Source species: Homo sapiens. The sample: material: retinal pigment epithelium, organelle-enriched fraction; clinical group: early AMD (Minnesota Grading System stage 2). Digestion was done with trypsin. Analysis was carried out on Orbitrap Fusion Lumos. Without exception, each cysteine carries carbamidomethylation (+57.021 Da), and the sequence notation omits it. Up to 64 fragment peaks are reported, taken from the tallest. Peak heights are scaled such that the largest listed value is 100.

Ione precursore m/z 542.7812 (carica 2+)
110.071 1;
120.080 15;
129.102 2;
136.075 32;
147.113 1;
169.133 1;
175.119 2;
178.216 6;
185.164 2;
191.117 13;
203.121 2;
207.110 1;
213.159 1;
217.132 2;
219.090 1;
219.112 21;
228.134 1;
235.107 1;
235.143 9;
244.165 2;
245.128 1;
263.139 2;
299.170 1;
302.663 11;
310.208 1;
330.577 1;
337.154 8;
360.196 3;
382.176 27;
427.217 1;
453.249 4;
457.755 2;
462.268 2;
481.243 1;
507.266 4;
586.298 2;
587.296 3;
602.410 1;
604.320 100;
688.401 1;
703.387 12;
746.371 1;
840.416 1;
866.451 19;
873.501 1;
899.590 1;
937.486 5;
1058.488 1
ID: FAYVPFGAGR
Probability: 99%
Competing matches: none in contention
Formula: C53H73N13O12
Explained intensity: 86%
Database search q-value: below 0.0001
Residues whose order the peaks leave open: G7-G9
Ion assignments:
120.080 → imm(F)
136.075 → imm(Y)
175.119 → y1
191.117 → a2
217.132 → PF-CO internal
219.112 → b2
235.107 → AY internal
235.143 → YV-CO internal
245.128 → PF internal
263.139 → YV internal
302.663 → y6++
360.196 → y4
382.176 → b3
453.249 → a4
481.243 → b4
507.266 → y5
587.296 → y6-NH3
604.320 → y6
703.387 → y7
866.451 → y8
937.486 → y9